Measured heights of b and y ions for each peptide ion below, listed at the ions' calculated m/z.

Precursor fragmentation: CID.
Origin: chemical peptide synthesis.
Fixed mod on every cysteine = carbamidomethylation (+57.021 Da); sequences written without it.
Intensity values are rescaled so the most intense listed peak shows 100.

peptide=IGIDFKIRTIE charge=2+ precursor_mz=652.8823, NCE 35
261.1445	9	y2
284.1969	5	b3
362.1922	4	y3
380.2398	6	y6²⁺
399.2238	35	b4
453.7740	31	y7²⁺
472.2898	15	b8²⁺
511.2875	40	y8²⁺
518.2933	68	y4
522.8137	44	b9²⁺
546.2922	14	b5
567.8295	51	y9²⁺
579.3557	100	b10²⁺
596.3402	90	y10²⁺
631.3774	97	y5
674.3872	12	b6
759.4723	73	y6
787.4713	23	b7
906.5407	82	y7
943.5724	18	b8
1021.5677	35	y8
1044.6200	26	b9
1134.6517	3	y9
1157.7041	7	b10
1191.6732	4	y10

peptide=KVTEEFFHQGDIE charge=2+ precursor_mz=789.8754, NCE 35
261.1445	2	y2
329.2183	1	b3
433.1929	3	y4
441.2238	1	b7²⁺
458.2609	2	b4
509.7533	2	b8²⁺
561.2515	9	y5
573.7825	10	b9²⁺
587.3035	6	b5
602.2933	5	b10²⁺
625.7698	4	y10²⁺
659.8068	100	b11²⁺
676.2937	2	y11²⁺
698.3104	20	y6
716.3488	59	b12²⁺
725.8279	21	y12²⁺
734.3719	7	b6
845.3788	12	y7
881.4404	11	b7
992.4472	12	y8
1018.4993	28	b8
1121.4899	7	y9
1146.5579	9	b9
1203.5793	2	b10
1250.5323	4	y10
1318.6062	6	b11
1351.5801	16	y11
1450.6486	8	y12

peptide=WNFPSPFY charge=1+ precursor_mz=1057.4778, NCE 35
329.1496	6	y2
426.2024	50	y3
448.1979	5	b3
513.2344	4	y4
610.2871	100	y5
632.2827	13	b5
729.3355	9	b6
757.3555	75	y6
871.3985	2	y7
876.4039	54	b7

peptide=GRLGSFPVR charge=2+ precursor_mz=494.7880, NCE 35
175.1190	72	y1
214.1299	26	b2
274.1874	3	y2
327.2139	4	b3
358.1979	26	b7²⁺
371.2401	37	y3
384.2354	4	b4
388.2267	1	y7²⁺
407.7321	3	b8²⁺
466.2773	12	y8²⁺
471.2674	12	b5
518.3085	24	y4
605.3406	19	y5
618.3358	73	b6
662.3621	78	y6
715.3886	3	b7
775.4461	91	y7
814.4570	100	b8

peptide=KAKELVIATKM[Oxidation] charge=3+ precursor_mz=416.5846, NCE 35
166.0532	4	y1
198.1016	2	y3²⁺
200.1394	5	b2
229.1421	2	b4²⁺
233.6201	3	y4²⁺
285.6841	7	b5²⁺
290.1622	52	y5²⁺
294.1482	6	y2
328.2343	14	b3
335.2183	63	b6²⁺
339.6964	7	y6²⁺
391.7604	50	b7²⁺
395.1959	63	y3
396.2384	21	y7²⁺
427.2789	7	b8²⁺
457.2769	5	b4
460.7597	2	y8²⁺
466.2330	100	y4
524.8072	7	y9²⁺
541.8502	10	b10²⁺
560.3257	24	y10²⁺
570.3610	23	b5
579.3171	88	y5
669.4294	42	b6
678.3855	3	y6
782.5134	2	b7
954.5983	2	b9

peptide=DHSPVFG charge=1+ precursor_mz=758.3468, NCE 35
223.1077	2	y2
253.0931	20	b2
322.1761	39	y3
340.1252	45	b3
419.2289	100	y4
437.1779	2	b4
506.2609	71	y5
536.2463	41	b5
643.3198	23	y6
683.3148	81	b6

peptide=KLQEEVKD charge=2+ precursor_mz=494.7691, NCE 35
242.1863	4	b2
245.6290	4	y4²⁺
262.1397	13	y2
361.2082	29	y3
364.2029	2	b6²⁺
370.2449	5	b3
428.2504	3	b7²⁺
430.7216	2	y7²⁺
490.2508	2	y4
499.2875	1	b4
619.2933	9	y5
628.3301	36	b5
727.3985	100	b6
747.3519	14	y6
855.4935	4	b7
860.4360	16	y7

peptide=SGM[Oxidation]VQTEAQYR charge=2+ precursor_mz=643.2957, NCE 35
292.0962	30	b3
338.1823	35	y2
391.1646	30	b4
466.2408	30	y3
519.2231	32	b5
537.2780	52	y4
571.2690	26	y9²⁺
599.7797	2	y10²⁺
620.2708	17	b6
666.3206	39	y5
749.3134	21	b7
767.3682	100	y6
820.3505	13	b8
895.4268	88	y7
948.4091	21	b9
994.4952	50	y8
1111.4724	12	b10

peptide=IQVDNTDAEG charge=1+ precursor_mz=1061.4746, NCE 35
570.2882	4	b5
606.2366	4	y6
671.3359	5	b6
786.3629	19	b7
820.3319	22	y8
857.4000	18	b8
948.3905	11	y9
986.4425	100	b9

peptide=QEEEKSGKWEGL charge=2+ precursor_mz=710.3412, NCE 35
258.1085	7	b2
318.1660	5	y3
345.1845	2	y6²⁺
366.1639	1	b6²⁺
387.1510	11	b3
388.7005	3	y7²⁺
394.6747	2	b7²⁺
452.7480	4	y8²⁺
458.7222	7	b8²⁺
504.2453	17	y4
516.1936	31	b4
517.2693	21	y9²⁺
551.7618	25	b9²⁺
581.7906	28	y10²⁺
616.2831	100	b10²⁺
632.3402	16	y5
644.2886	58	b5
646.3119	58	y11²⁺
689.3617	55	y6
731.3206	24	b6
776.3937	83	y7
788.3421	19	b7
904.4887	56	y8
916.4371	55	b8
1033.5312	34	y9
1102.5164	26	b9
1162.5739	18	y10
1231.5590	3	b10
1288.5804	1	b11
1291.6165	4	y11

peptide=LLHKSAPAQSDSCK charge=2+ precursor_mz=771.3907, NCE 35
307.1435	3	y2
364.2343	16	b3
394.1755	10	y3
492.3293	16	b4
509.2024	2	y4
574.8066	1	b11²⁺
579.3613	17	b5
589.7772	4	y11²⁺
596.2344	6	y5
618.3226	2	b12²⁺
650.3984	32	b6
658.3066	81	y12²⁺
698.3379	12	b13²⁺
714.8486	6	y13²⁺
724.2930	6	y6
747.4512	4	b7
795.3301	2	y7
818.4883	1	b8
892.3829	68	y8
946.5469	6	b9
963.4200	29	y9
1033.5789	3	b10
1050.4520	100	y10
1148.6058	22	b11
1178.5470	30	y11
1315.6060	6	y12
1395.6686	2	b13

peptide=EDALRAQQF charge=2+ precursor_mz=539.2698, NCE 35
166.0863	20	y1
245.0768	6	b2
294.1448	43	y2
316.1139	8	b3
328.6718	8	b6²⁺
381.7165	2	y6²⁺
392.7010	11	b7²⁺
417.2350	5	y7²⁺
422.2034	11	y3
429.1980	6	b4
456.7303	100	b8²⁺
474.7485	3	y8²⁺
493.2405	18	y4
585.2991	17	b5
649.3416	36	y5
656.3362	13	b6
762.4257	11	y6
784.3948	50	b7
833.4628	13	y7
912.4534	14	b8

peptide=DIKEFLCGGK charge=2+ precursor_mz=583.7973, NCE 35
229.1183	1	b2
261.1557	3	y3
357.2133	1	b3
421.1864	7	y4
469.7419	69	y8²⁺
486.2558	7	b4
526.2839	100	y9²⁺
534.2704	6	y5
633.3243	3	b5
681.3389	23	y6
746.4083	3	b6
810.3815	48	y7
906.4390	1	b7
938.4764	13	y8

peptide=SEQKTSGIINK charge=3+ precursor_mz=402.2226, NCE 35
217.0819	33	b2
374.2398	50	y3
430.7636	17	y8²⁺
494.7929	100	y9²⁺
544.3453	17	y5